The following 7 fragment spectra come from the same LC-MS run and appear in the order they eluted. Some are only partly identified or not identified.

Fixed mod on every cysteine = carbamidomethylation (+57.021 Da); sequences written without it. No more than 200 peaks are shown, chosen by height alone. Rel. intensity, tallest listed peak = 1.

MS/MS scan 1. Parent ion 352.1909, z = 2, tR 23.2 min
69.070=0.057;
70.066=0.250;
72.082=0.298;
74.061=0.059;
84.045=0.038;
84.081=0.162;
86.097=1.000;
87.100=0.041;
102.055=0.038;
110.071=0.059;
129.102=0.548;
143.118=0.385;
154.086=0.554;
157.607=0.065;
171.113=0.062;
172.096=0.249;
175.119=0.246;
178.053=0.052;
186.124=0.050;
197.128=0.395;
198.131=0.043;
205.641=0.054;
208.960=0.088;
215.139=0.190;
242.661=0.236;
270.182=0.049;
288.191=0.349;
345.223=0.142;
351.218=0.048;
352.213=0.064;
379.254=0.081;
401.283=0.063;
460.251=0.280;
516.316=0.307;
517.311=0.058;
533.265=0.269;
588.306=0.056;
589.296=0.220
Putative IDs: none found

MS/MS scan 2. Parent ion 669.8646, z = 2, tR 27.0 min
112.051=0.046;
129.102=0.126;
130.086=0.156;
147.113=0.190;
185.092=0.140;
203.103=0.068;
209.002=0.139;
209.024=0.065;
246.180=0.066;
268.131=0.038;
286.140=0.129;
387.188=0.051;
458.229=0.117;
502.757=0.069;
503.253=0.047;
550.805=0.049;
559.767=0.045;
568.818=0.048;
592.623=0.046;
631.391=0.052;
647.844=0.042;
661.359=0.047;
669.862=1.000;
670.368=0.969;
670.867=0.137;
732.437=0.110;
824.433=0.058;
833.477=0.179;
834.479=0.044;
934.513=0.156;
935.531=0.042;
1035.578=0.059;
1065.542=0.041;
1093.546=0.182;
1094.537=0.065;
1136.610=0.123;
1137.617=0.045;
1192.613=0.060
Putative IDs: unknown

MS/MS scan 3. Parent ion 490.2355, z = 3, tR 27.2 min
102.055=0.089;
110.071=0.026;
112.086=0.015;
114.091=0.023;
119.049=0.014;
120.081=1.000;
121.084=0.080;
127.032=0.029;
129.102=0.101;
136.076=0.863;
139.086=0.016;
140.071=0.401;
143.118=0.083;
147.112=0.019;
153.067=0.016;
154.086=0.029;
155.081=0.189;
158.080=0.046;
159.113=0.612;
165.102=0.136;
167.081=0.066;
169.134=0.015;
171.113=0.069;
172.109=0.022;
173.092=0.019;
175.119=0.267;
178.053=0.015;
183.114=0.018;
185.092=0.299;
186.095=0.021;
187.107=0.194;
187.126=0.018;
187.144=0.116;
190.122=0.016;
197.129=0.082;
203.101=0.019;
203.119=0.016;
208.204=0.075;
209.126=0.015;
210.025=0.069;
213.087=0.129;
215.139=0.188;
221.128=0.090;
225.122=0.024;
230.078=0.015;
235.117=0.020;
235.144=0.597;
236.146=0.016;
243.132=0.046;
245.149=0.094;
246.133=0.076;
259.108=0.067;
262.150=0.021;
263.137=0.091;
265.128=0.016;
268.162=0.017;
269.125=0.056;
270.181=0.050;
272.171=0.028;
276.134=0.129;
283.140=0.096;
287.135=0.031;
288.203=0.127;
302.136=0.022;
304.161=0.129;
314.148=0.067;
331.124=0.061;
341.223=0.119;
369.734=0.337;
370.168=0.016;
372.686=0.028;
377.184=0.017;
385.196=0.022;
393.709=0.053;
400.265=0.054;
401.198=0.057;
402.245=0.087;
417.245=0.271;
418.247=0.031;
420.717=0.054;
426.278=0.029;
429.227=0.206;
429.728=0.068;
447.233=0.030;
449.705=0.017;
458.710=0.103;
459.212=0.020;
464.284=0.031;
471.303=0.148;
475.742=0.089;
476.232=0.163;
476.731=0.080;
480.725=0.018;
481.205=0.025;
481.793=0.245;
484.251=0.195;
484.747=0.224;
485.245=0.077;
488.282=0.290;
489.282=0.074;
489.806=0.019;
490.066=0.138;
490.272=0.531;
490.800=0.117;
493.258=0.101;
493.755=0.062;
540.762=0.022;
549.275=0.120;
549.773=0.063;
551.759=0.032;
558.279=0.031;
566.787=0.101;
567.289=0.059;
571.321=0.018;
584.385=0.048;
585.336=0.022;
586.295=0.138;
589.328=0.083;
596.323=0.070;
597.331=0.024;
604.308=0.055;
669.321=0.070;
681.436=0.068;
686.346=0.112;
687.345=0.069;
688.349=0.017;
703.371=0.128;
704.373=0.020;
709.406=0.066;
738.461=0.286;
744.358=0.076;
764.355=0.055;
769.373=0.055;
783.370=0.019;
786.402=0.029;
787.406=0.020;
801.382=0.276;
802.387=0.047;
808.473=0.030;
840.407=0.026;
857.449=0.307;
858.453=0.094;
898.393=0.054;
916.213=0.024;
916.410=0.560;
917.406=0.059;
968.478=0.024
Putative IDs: none found
Seems to contain ions of: EIGPIAKPR (2+), giving y1 175.119, b2 243.132, y2 272.171, y3 400.265, y4 471.303, y5 584.385, y6 681.436, y7 738.461

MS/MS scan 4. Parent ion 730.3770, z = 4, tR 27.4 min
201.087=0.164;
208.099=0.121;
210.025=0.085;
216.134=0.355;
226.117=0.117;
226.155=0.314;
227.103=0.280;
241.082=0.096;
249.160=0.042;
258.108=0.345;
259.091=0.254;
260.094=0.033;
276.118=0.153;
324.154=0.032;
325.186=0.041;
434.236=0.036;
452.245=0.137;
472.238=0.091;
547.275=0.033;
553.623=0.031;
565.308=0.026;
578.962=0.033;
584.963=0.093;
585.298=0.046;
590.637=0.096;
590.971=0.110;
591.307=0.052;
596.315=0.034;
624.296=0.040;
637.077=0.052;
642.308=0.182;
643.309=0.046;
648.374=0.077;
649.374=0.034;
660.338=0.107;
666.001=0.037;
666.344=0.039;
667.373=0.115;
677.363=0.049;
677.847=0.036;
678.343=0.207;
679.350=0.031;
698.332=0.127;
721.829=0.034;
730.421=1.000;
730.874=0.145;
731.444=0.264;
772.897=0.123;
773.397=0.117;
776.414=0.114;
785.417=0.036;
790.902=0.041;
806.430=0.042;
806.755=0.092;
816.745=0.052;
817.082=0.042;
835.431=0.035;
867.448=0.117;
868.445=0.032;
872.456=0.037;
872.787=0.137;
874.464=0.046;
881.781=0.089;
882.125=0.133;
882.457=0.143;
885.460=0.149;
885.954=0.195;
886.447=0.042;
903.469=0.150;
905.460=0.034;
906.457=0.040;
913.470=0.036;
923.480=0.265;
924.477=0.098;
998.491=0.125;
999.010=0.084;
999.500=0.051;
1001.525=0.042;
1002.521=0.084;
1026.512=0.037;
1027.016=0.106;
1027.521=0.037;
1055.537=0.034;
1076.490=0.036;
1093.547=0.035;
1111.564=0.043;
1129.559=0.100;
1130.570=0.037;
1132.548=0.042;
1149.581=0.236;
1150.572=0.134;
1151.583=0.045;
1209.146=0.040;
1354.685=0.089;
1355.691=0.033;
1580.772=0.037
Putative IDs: none found

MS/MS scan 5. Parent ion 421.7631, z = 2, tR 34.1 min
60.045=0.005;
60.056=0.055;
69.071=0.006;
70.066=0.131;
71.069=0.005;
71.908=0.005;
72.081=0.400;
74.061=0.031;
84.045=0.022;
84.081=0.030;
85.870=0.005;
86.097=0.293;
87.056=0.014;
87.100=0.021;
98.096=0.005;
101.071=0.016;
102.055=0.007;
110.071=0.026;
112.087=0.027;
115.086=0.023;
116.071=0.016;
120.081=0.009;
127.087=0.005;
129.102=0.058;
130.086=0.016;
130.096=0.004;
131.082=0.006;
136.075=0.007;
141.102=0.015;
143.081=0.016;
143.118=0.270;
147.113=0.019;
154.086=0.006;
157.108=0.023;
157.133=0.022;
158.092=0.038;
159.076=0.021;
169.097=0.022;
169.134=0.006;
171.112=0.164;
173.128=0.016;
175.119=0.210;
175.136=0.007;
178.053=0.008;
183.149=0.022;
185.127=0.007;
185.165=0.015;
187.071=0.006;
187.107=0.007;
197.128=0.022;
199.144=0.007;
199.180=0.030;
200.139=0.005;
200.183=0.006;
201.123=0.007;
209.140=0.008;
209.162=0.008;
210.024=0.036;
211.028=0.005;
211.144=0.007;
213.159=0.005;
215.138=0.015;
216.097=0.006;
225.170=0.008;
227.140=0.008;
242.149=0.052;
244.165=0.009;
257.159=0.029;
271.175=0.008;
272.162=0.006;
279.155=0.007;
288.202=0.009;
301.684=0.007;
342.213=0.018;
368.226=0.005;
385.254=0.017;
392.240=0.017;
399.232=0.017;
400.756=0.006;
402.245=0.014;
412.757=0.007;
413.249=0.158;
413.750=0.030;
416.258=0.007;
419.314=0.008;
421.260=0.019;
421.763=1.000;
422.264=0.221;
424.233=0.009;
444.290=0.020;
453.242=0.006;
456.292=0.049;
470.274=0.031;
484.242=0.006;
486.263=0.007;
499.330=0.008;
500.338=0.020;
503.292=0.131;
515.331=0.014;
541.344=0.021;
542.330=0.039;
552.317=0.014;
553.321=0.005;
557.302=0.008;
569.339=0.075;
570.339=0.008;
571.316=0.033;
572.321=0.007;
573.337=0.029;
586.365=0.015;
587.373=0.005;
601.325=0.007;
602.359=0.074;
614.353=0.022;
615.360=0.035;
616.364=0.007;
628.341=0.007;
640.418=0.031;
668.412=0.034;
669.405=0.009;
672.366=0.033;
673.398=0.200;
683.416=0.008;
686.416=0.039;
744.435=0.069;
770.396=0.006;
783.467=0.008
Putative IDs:
  RIEAVVR, probability 0.90
Precursor mass error: -2.1 ppm
Bonds covered: 6 of 6
Ion assignments:
ion	m/z
y1	175.119
y4	444.290
y5	573.337
y6	686.416
b3	399.232
b4	470.274
b5	569.339
b6	668.412
y1-H2O	157.108
y1-NH3	158.092
y2-NH3	257.159
y6-NH3	669.405
b4-NH3	453.242
b5-NH3	552.317
a5	541.344
p-H2O(2+)	412.757
p-NH3(2+)	413.249
p(2+)	421.763
imm V	72.081
imm E-H2O	84.045
imm L/I	86.097
imm E	102.055
imm R-NH3	112.087
imm L/I iso1	87.100
p-NH3(2+) iso1	413.750
p(2+) iso1	422.264
b5-NH3 iso1	553.321
b5 iso1	570.339
Probable co-eluting peptide: VAAVSQLR (2+), giving b2 171.112, b3 242.149, y2 288.202, y3 416.258, y4 503.292, y5 602.359, y6 673.398, y7 744.435

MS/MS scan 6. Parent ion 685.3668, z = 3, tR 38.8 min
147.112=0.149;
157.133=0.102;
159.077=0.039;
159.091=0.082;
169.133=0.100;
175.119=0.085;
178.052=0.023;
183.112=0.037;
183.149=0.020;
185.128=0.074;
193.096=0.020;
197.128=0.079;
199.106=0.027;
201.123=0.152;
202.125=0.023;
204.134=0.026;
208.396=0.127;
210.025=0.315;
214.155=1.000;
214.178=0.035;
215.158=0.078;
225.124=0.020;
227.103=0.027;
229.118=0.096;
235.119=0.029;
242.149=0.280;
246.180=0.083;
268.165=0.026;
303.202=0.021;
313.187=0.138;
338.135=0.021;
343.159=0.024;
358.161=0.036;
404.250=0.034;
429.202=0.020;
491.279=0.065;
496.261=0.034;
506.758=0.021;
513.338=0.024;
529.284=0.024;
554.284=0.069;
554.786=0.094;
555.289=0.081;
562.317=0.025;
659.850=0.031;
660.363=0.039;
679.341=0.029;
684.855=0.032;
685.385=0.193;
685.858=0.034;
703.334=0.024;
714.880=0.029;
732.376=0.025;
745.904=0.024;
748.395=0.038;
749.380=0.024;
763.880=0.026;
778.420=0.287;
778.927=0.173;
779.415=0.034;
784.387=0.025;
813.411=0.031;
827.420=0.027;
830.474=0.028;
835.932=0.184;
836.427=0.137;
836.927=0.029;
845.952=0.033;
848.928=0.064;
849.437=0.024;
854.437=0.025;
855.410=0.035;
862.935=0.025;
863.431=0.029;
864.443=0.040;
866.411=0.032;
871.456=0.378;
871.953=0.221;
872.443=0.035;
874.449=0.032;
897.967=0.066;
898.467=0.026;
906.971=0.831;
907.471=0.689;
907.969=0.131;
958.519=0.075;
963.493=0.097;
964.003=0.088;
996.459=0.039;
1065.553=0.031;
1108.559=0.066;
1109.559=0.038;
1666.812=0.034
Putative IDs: not identified

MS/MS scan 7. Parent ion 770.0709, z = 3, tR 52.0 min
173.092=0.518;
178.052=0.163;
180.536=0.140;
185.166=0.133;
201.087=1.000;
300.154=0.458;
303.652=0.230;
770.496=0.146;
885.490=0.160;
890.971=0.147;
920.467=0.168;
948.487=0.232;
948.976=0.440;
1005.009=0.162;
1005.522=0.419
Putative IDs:
  AEVLDSVDSDLGGFKDVTLSIK, probability 0.60
  other, probability 0.40
Ion assignments:
ion	m/z
y17(2+)	890.971
y18(2+)	948.487
y19(2+)	1005.009
b2	201.087
b3	300.154
a2	173.092

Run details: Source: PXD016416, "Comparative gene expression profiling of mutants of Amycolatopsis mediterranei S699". This one is from Amycolatopsis mediterranei S699. Conditions of this sample: material: cells. The enzyme used for digestion was trypsin. Measured on Q Exactive.